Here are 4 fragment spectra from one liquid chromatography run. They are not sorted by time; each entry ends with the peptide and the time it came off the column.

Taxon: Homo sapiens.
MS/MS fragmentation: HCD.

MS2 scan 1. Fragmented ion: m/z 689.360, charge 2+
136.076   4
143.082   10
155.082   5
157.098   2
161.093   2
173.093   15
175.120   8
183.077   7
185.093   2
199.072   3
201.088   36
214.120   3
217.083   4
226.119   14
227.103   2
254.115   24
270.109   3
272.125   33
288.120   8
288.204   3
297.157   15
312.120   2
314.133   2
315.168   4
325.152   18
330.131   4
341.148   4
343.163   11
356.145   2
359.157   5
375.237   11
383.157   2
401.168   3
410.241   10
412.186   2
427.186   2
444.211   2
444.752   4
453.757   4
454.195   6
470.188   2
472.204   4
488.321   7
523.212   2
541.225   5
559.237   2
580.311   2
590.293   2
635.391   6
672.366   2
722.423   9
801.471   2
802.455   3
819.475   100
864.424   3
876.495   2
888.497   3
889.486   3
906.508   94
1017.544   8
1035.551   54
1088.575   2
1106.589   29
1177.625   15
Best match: EAAAESPSFLSLR (firm)
Peak annotations:
| m/z | ion |
|---|---|
| 175.120 | y1 |
| 288.204 | y2 |
| 375.237 | y3 |
| 488.321 | y4 |
| 635.391 | y5 |
| 722.423 | y6 |
| 819.475 | y7 |
| 410.241 | y7²⁺ |
| 906.508 | y8 |
| 453.757 | y8²⁺ |
| 1035.551 | y9 |
| 1106.589 | y10 |
| 1177.625 | y11 |
| 201.088 | b2 |
| 272.125 | b3 |
| 343.163 | b4 |
| 472.204 | b5 |
| 559.237 | b6 |
| 801.471 | y7-H2O |
| 802.455 | y7-NH3 |
| 888.497 | y8-H2O |
| 889.486 | y8-NH3 |
| 444.752 | y8-H2O²⁺ |
| 1017.544 | y9-H2O |
| 1088.575 | y10-H2O |
| 580.311 | y11-H2O²⁺ |
| 183.077 | b2-H2O |
| 254.115 | b3-H2O |
| 325.152 | b4-H2O |
| 454.195 | b5-H2O |
| 541.225 | b6-H2O |
| 173.093 | a2 |
| 315.168 | a4 |
| 444.211 | a5 |
| 143.082 | AA internal |
| 157.098 | SP-CO internal |
| 185.093 | SP internal |
| 199.072 | ES-H2O internal |
| 214.120 | AAA internal |
| 217.083 | ES internal |
| 270.109 | AES-H2O internal |
| 288.120 | AES internal |
| 359.157 | AAES internal |
| 401.168 | ESPS internal |
Recorded at 45.4 min

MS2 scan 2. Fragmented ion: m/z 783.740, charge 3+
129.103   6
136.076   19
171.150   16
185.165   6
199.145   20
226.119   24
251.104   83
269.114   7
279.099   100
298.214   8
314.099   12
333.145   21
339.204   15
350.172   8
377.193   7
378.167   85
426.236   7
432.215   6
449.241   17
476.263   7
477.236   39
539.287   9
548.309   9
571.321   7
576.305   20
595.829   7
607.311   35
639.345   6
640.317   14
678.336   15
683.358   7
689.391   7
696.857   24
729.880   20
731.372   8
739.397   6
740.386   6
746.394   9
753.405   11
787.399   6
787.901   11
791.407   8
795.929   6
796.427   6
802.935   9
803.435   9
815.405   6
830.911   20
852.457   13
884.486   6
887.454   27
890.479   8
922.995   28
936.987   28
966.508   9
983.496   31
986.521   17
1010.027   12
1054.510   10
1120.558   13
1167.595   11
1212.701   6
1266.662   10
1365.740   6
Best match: N[+0.9840]YVVVLSDGPALHPAHAPQISY (firm)
Peak annotations:
| m/z | ion |
|---|---|
| 269.114 | y2 |
| 607.311 | y5 |
| 815.405 | y7 |
| 983.496 | y9 |
| 1120.558 | y10 |
| 729.880 | y14²⁺ |
| 787.399 | y15²⁺ |
| 830.911 | y16²⁺ |
| 887.454 | y17²⁺ |
| 936.987 | y18²⁺ |
| 986.521 | y19²⁺ |
| 279.099 | b2 |
| 378.167 | b3 |
| 477.236 | b4 |
| 576.305 | b5 |
| 689.391 | b6 |
| 251.104 | a2 |
| 350.172 | a3 |
| 449.241 | a4 |
| 548.309 | a5 |
| 171.150 | VV-CO internal |
| 199.145 | VV internal |
| 226.119 | PQ internal |
| 298.214 | VVV internal |
| 339.204 | PQI internal |
| 377.193 | PAHA internal |
| 426.236 | PQIS internal |
| 136.076 | imm. Y |
Recorded at 50.4 min

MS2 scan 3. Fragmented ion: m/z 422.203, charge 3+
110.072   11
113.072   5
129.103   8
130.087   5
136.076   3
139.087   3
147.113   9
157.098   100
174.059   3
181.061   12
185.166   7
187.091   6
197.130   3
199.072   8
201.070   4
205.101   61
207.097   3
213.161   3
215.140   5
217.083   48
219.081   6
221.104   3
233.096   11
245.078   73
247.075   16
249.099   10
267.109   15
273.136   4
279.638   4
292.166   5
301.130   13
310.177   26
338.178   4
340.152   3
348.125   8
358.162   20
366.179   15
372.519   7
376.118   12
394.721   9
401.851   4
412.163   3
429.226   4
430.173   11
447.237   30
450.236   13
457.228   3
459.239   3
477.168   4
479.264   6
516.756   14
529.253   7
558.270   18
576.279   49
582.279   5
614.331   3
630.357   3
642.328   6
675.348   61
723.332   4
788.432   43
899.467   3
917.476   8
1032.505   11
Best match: TMDELVEHYK (firm)
Peak annotations:
| m/z | ion |
|---|---|
| 147.113 | y1 |
| 310.177 | y2 |
| 447.237 | y3 |
| 576.279 | y4 |
| 675.348 | y5 |
| 338.178 | y5²⁺ |
| 788.432 | y6 |
| 394.721 | y6²⁺ |
| 917.476 | y7 |
| 459.239 | y7²⁺ |
| 1032.505 | y8 |
| 516.756 | y8²⁺ |
| 582.279 | y9²⁺ |
| 233.096 | b2 |
| 348.125 | b3 |
| 477.168 | b4 |
| 129.103 | y1-H2O |
| 130.087 | y1-NH3 |
| 292.166 | y2-H2O |
| 429.226 | y3-H2O |
| 558.270 | y4-H2O |
| 279.638 | y4-H2O²⁺ |
| 899.467 | y7-H2O |
| 450.236 | y7-H2O²⁺ |
| 205.101 | a2 |
| 185.166 | LV-CO internal |
| 213.161 | LV internal |
| 217.083 | DE-CO internal |
| 219.081 | MD-CO internal |
| 245.078 | DE internal |
| 247.075 | MD internal |
| 249.099 | EH-H2O internal |
| 267.109 | EH internal |
| 273.136 | HY-CO internal |
| 301.130 | HY internal |
| 340.152 | DEL-H2O internal |
| 358.162 | DEL internal |
| 366.179 | VEH internal |
| 376.118 | MDE internal |
| 412.163 | EHY-H2O internal |
| 430.173 | EHY internal |
| 457.228 | DELV internal |
| 479.264 | LVEH internal |
| 110.072 | imm. H |
| 136.076 | imm. Y |
Recorded at 37.0 min

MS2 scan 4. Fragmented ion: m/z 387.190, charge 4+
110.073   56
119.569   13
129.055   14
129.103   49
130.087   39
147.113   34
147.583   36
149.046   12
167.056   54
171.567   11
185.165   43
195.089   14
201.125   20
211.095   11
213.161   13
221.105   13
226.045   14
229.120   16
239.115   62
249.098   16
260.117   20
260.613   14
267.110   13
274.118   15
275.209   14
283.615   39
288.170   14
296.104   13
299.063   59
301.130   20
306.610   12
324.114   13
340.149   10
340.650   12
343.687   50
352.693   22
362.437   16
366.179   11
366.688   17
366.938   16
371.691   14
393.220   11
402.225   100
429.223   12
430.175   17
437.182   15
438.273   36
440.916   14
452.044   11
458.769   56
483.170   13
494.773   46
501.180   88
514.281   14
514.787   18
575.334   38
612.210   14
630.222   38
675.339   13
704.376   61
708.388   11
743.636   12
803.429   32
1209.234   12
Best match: HTM[+15.9949]DELVEHYKK (firm)
Peak annotations:
| m/z | ion |
|---|---|
| 147.113 | y1 |
| 275.209 | y2 |
| 438.273 | y3 |
| 575.334 | y4 |
| 288.170 | y4²⁺ |
| 704.376 | y5 |
| 352.693 | y5²⁺ |
| 402.225 | y6²⁺ |
| 458.769 | y7²⁺ |
| 239.115 | b2 |
| 501.180 | b4 |
| 630.222 | b5 |
| 129.103 | y1-H2O |
| 130.087 | y1-NH3 |
| 343.687 | y5-H2O²⁺ |
| 393.220 | y6-H2O²⁺ |
| 514.281 | y8-H2O²⁺ |
| 221.105 | b2-H2O |
| 437.182 | b4-CH4SO |
| 483.170 | b4-H2O |
| 612.210 | b5-H2O |
| 306.610 | b5-H2O²⁺ |
| 185.165 | LV-CO internal |
| 201.125 | VE-CO internal |
| 213.161 | LV internal |
| 229.120 | VE internal |
| 249.098 | EH-H2O internal |
| 267.110 | EH internal |
| 301.130 | HY internal |
| 366.179 | VEH internal |
| 429.223 | HYK internal |
| 430.175 | EHY internal |
| 110.073 | imm. H |
| 514.787 | y8-H2O²⁺ iso1 |
Recorded at 28.2 min